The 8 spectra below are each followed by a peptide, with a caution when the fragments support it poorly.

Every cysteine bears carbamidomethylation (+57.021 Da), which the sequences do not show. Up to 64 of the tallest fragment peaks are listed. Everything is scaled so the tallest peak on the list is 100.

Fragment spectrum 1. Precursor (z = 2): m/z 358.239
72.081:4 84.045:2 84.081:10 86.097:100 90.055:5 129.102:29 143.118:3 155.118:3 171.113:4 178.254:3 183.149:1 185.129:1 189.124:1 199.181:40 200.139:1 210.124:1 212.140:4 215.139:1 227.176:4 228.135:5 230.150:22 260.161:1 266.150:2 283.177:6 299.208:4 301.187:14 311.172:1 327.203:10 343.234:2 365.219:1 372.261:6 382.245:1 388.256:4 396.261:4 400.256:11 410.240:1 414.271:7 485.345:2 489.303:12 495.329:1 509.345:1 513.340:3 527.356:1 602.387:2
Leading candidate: LITKAVA
Est. probability: 95%
Lower-ranked matches: none close
Modifications: none | Calculated monoisotopic mass: 714.4640 Da | Precursor neutral mass: 714.463 Da
Peak annotations:
72.081 4 V immonium
84.045 2 none
84.081 10 K-NH3 immonium
86.097 100 L/I immonium
90.055 5 y1
129.102 29 none
143.118 3 none
155.118 3 none
171.113 4 y2-H2O
178.254 3 none
183.149 1 none
185.129 1 none
189.124 1 y2
199.181 40 a2
200.139 1 internal KA
210.124 1 none
212.140 4 internal TK-H2O
215.139 1 internal IT
227.176 4 b2
228.135 5 none
230.150 22 internal TK
260.161 1 y3
266.150 2 none
283.177 6 internal TKA-H2O
299.208 4 internal KAV
301.187 14 internal TKA
311.172 1 none
327.203 10 none
343.234 2 internal ITK
365.219 1 none
372.261 6 none
382.245 1 none
388.256 4 y4
396.261 4 none
400.256 11 internal TKAV
410.240 1 none
414.271 7 internal ITKA
485.345 2 none
489.303 12 y5
495.329 1 none
509.345 1 b5-H2O
513.340 3 none
527.356 1 b5
602.387 2 y6

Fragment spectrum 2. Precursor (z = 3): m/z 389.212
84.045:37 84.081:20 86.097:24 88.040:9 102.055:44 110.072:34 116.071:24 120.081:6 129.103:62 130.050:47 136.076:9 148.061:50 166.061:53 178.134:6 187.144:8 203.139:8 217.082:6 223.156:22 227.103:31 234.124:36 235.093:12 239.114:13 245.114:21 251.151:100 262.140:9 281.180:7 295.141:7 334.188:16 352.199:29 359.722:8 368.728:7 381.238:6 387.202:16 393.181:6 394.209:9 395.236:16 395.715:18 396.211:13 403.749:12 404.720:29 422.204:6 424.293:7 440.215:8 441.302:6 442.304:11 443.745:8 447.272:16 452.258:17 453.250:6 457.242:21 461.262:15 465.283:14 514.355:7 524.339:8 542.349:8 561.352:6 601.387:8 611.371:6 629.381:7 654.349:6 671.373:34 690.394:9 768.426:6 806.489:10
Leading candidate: IHTIKVNDPE
Est. probability: 99%
Lower-ranked matches: none close
Modifications: none | Calculated monoisotopic mass: 1164.6139 Da | Protein's organism: Homo sapiens | Precursor neutral mass: 1164.614 Da
Peak annotations:
84.045 37 E-H2O immonium
84.081 20 K-NH3 immonium
86.097 24 L/I immonium
88.040 9 D immonium
102.055 44 E immonium
110.072 34 H immonium
116.071 24 none
120.081 6 none
129.103 62 none
130.050 47 y1-H2O
136.076 9 none
148.061 50 y1
166.061 53 none
178.134 6 none
187.144 8 none
203.139 8 none
217.082 6 none
223.156 22 a2
227.103 31 y2-H2O
234.124 36 none
235.093 12 none
239.114 13 internal HT
245.114 21 y2
251.151 100 b2
262.140 9 none
281.180 7 none
295.141 7 none
334.188 16 b3-H2O
352.199 29 b3
359.722 8 none
368.728 7 none
381.238 6 none
387.202 16 none
393.181 6 none
394.209 9 none
395.236 16 b7-NH3++
395.715 18 none
396.211 13 none
403.749 12 b7++
404.720 29 none
422.204 6 none
424.293 7 none
440.215 8 none
441.302 6 none
442.304 11 internal TIKV
443.745 8 none
447.272 16 b4-H2O
452.258 17 b8-H2O++
453.250 6 none
457.242 21 internal KVND
461.262 15 b8++
465.283 14 b4
514.355 7 none
524.339 8 none
542.349 8 none
561.352 6 none
601.387 8 none
611.371 6 none
629.381 7 none
654.349 6 none
671.373 34 none
690.394 9 none
768.426 6 none
806.489 10 b7

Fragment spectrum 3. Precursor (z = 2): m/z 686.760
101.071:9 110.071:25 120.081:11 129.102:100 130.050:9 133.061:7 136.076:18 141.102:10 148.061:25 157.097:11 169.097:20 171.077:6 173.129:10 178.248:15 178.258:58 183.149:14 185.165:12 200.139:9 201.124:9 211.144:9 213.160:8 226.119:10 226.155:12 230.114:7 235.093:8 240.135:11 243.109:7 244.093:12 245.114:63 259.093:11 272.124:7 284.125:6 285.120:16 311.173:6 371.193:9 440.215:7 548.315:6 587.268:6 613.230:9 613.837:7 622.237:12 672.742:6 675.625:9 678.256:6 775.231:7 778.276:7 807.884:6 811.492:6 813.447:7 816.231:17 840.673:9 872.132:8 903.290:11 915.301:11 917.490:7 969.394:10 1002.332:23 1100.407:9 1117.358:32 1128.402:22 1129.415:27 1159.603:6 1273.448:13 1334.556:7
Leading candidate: DQCSFDQPQPE and a sodium ion in place of a proton (+21.982 Da), position not fixed by the fragments
Est. probability: 90%
Lower-ranked matches: none close
Protein's organism: Homo sapiens | Precursor neutral mass: 1371.505 Da
Peak annotations:
101.071 9 Q immonium
110.071 25 none
120.081 11 F immonium
129.102 100 none
130.050 9 y1-H2O
133.061 7 none
136.076 18 none
141.102 10 none
148.061 25 y1
157.097 11 none
169.097 20 none
171.077 6 none
173.129 10 none
178.248 15 none
178.258 58 none
183.149 14 none
185.165 12 none
200.139 9 none
201.124 9 none
211.144 9 none
213.160 8 none
226.119 10 none
226.155 12 none
230.114 7 none
235.093 8 none
240.135 11 none
243.109 7 none
244.093 12 b2
245.114 63 y2
259.093 11 none
272.124 7 none
284.125 6 none
285.120 16 none
311.173 6 none
371.193 9 none
440.215 7 none
548.315 6 none
587.268 6 none
613.230 9 none
613.837 7 none
622.237 12 none
672.742 6 none
675.625 9 none
678.256 6 none
775.231 7 b6
778.276 7 none
807.884 6 none
811.492 6 none
813.447 7 none
816.231 17 none
840.673 9 none
872.132 8 none
903.290 11 b7
915.301 11 none
917.490 7 none
969.394 10 y8
1002.332 23 none
1100.407 9 a9
1117.358 32 none
1128.402 22 b9
1129.415 27 y9
1159.603 6 none
1273.448 13 none
1334.556 7 none

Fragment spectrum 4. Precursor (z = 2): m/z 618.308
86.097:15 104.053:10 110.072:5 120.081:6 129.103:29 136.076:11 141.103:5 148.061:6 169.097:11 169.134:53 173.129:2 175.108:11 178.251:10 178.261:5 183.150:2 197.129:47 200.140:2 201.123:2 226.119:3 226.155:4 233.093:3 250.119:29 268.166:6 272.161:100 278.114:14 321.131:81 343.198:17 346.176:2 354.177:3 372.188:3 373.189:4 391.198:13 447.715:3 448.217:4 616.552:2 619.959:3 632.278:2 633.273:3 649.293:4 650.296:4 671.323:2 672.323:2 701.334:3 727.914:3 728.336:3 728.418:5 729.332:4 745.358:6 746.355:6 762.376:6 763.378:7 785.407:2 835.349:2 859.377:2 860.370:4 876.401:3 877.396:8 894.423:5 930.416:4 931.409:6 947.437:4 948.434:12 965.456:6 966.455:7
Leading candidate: NYLGNSLMAPVG
Est. probability: 99%
Lower-ranked matches: none close
Modifications: none | Calculated monoisotopic mass: 1234.6016 Da | Protein's organism: Homo sapiens | Precursor neutral mass: 1234.601 Da
Peak annotations:
86.097 15 L/I immonium
104.053 10 M immonium
110.072 5 none
120.081 6 none
129.103 29 none
136.076 11 Y immonium
141.103 5 none
148.061 6 none
169.097 11 none
169.134 53 none
173.129 2 none
175.108 11 y2
178.251 10 none
178.261 5 none
183.150 2 none
197.129 47 none
200.140 2 none
201.123 2 none
226.119 3 none
226.155 4 none
233.093 3 none
250.119 29 a2
268.166 6 internal APV
272.161 100 y3
278.114 14 b2
321.131 81 none
343.198 17 y4
346.176 2 none
354.177 3 none
372.188 3 internal LGNS
373.189 4 b3-H2O
391.198 13 b3
447.715 3 none
448.217 4 b4
616.552 2 none
619.959 3 none
632.278 2 none
633.273 3 none
649.293 4 b6
650.296 4 none
671.323 2 none
672.323 2 none
701.334 3 none
727.914 3 none
728.336 3 none
728.418 5 none
729.332 4 none
745.358 6 b7-NH3
746.355 6 none
762.376 6 b7
763.378 7 none
785.407 2 none
835.349 2 none
859.377 2 none
860.370 4 none
876.401 3 b8-NH3
877.396 8 none
894.423 5 none
930.416 4 none
931.409 6 none
947.437 4 b9-NH3
948.434 12 none
965.456 6 none
966.455 7 none

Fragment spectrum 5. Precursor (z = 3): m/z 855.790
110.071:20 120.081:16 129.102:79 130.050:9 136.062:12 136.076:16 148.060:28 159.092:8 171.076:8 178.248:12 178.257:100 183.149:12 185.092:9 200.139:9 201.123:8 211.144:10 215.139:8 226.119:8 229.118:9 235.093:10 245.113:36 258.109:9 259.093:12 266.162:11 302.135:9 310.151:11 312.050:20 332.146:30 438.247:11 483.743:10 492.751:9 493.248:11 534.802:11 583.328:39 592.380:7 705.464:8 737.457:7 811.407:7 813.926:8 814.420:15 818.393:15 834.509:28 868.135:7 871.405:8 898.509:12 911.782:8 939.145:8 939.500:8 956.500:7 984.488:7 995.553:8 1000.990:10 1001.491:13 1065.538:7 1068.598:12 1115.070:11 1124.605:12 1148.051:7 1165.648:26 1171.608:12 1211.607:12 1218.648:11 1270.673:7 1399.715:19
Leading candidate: STSPEPSKIMLVEPPVAKVLEPSE via the M+1 peak
Est. probability: 90%
Lower-ranked matches: none close
Modifications: none | Calculated monoisotopic mass: 2563.3455 Da | Protein's organism: Homo sapiens | Precursor neutral mass: 2564.348 Da (M+1 peak)
Peak annotations:
110.071 20 none
120.081 16 none
129.102 79 none
130.050 9 y1-H2O
136.062 12 none
136.076 16 none
148.060 28 y1
159.092 8 none
171.076 8 b2-H2O
178.248 12 none
178.257 100 none
183.149 12 none
185.092 9 none
200.139 9 none
201.123 8 none
211.144 10 none
215.139 8 none
226.119 8 none
229.118 9 none
235.093 10 y2
245.113 36 none
258.109 9 b3-H2O
259.093 12 none
266.162 11 none
302.135 9 none
310.151 11 none
312.050 20 none
332.146 30 y3
438.247 11 none
483.743 10 none
492.751 9 none
493.248 11 none
534.802 11 y10++
583.328 39 y11++
592.380 7 internal PPVAKV
705.464 8 none
737.457 7 none
811.407 7 none
813.926 8 none
814.420 15 none
818.393 15 none
834.509 28 none
868.135 7 none
871.405 8 none
898.509 12 none
911.782 8 none
939.145 8 none
939.500 8 none
956.500 7 none
984.488 7 none
995.553 8 none
1000.990 10 none
1001.491 13 none
1065.538 7 none
1068.598 12 y10
1115.070 11 none
1124.605 12 none
1148.051 7 none
1165.648 26 y11
1171.608 12 b11
1211.607 12 none
1218.648 11 none
1270.673 7 b12
1399.715 19 b13

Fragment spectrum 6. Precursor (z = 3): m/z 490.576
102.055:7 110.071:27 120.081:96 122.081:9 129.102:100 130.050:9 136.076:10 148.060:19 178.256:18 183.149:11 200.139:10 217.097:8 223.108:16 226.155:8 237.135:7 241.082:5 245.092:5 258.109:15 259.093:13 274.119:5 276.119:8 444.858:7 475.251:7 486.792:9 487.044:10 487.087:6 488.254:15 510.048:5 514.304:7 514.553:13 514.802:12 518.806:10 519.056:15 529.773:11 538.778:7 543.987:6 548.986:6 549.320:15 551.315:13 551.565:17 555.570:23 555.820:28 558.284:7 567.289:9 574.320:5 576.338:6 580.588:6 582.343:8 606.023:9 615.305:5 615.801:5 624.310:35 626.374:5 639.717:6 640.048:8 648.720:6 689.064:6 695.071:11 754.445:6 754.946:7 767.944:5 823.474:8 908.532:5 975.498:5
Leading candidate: LRKNNFSDTGNFG
Est. probability: 90%
Lower-ranked matches: none close
Modifications: none | Calculated monoisotopic mass: 1468.7059 Da | Protein's organism: Homo sapiens | Precursor neutral mass: 1468.706 Da
Peak annotations:
102.055 7 none
110.071 27 none
120.081 96 F immonium
122.081 9 none
129.102 100 none
130.050 9 none
136.076 10 none
148.060 19 none
178.256 18 none
183.149 11 none
200.139 10 none
217.097 8 none
223.108 16 y2
226.155 8 none
237.135 7 none
241.082 5 none
245.092 5 none
258.109 15 none
259.093 13 none
274.119 5 none
276.119 8 none
444.858 7 none
475.251 7 none
486.792 9 none
487.044 10 none
487.087 6 none
488.254 15 b8++
510.048 5 none
514.304 7 none
514.553 13 none
514.802 12 none
518.806 10 none
519.056 15 none
529.773 11 b9-H2O++
538.778 7 b9++
543.987 6 none
548.986 6 none
549.320 15 none
551.315 13 none
551.565 17 none
555.570 23 none
555.820 28 none
558.284 7 b10-H2O++
567.289 9 b10++
574.320 5 none
576.338 6 none
580.588 6 none
582.343 8 none
606.023 9 none
615.305 5 b11-H2O++
615.801 5 b11-NH3++
624.310 35 b11++
626.374 5 b5
639.717 6 none
640.048 8 none
648.720 6 none
689.064 6 none
695.071 11 none
754.445 6 none
754.946 7 none
767.944 5 none
823.474 8 none
908.532 5 none
975.498 5 b8

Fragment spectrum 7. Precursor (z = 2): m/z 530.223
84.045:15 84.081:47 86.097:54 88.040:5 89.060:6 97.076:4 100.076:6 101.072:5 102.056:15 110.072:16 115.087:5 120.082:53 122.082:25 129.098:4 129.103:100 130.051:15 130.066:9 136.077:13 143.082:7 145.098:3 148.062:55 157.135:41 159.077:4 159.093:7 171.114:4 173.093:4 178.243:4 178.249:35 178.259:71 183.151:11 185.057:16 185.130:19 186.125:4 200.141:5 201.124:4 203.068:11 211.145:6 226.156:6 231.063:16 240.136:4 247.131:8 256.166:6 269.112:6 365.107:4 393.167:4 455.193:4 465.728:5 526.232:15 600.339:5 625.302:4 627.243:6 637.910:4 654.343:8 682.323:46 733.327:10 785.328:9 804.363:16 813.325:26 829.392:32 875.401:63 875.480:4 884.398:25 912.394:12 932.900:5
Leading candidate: no peptide assigned
Precursor neutral mass: 1058.431 Da

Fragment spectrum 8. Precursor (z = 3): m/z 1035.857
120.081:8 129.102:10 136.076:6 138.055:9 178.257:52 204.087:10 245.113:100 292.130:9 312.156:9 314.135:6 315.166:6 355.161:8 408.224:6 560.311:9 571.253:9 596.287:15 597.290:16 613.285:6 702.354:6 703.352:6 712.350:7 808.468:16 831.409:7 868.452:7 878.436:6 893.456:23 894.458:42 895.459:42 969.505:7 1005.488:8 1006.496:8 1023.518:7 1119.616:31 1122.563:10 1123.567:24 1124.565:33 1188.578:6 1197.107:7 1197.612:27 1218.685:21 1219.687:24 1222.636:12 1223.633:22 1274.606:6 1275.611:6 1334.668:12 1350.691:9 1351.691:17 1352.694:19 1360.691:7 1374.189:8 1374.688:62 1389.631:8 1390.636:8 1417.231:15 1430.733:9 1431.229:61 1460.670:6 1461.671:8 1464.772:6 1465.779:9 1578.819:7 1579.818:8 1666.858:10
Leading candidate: ALRLPEQPVDVPSEIADSSMTRPQELPE via the M+1 peak
Est. probability: 90%
Lower-ranked matches: none close
Modifications: none | Calculated monoisotopic mass: 3103.5496 Da | Protein's organism: Homo sapiens | Precursor neutral mass: 3104.549 Da (M+1 peak)
Peak annotations:
120.081 8 none
129.102 10 none
136.076 6 none
138.055 9 none
178.257 52 none
204.087 10 none
245.113 100 y2
292.130 9 none
312.156 9 internal PVD
314.135 6 internal PSE
315.166 6 none
355.161 8 internal PEQ
408.224 6 none
560.311 9 b10++
571.253 9 none
596.287 15 none
597.290 16 y5-H2O
613.285 6 internal PSEIAD
702.354 6 none
703.352 6 none
712.350 7 y6
808.468 16 b7
831.409 7 none
868.452 7 y7
878.436 6 none
893.456 23 none
894.458 42 none
895.459 42 none
969.505 7 y8
1005.488 8 none
1006.496 8 none
1023.518 7 none
1119.616 31 b10
1122.563 10 none
1123.567 24 none
1124.565 33 none
1188.578 6 none
1197.107 7 b22++
1197.612 27 b22++ isotope
1218.685 21 b11
1219.687 24 b11 isotope
1222.636 12 none
1223.633 22 none
1274.606 6 y11
1275.611 6 y11 isotope
1334.668 12 none
1350.691 9 none
1351.691 17 none
1352.694 19 none
1360.691 7 none
1374.189 8 b25++
1374.688 62 b25++ isotope
1389.631 8 y12
1390.636 8 y12 isotope
1417.231 15 none
1430.733 9 b26++
1431.229 61 b26++ isotope
1460.670 6 y13
1461.671 8 y13 isotope
1464.772 6 none
1465.779 9 none
1578.819 7 none
1579.818 8 none
1666.858 10 none

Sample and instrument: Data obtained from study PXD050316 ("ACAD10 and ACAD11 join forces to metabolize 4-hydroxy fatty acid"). Organism(s): Homo sapiens. The study examines how ACAD10 and ACAD11 metabolize 4-hydroxy fatty acids and how ACAD10 is internally cleaved during maturation. This dataset contains proteomic analysis of HA-tagged ACAD10 pulled down from HepG2 cells, used to map the internal cleavage site of ACAD10 by searching with trypsin or GluC (semi-specific) digestion settings. Recorded for this sample: material: cell lysate affinity pull-down; extract: anti-HA pull-down. Protease for the digest: Glu-C. Fragmentation: HCD; instrument: Orbitrap Fusion Lumos.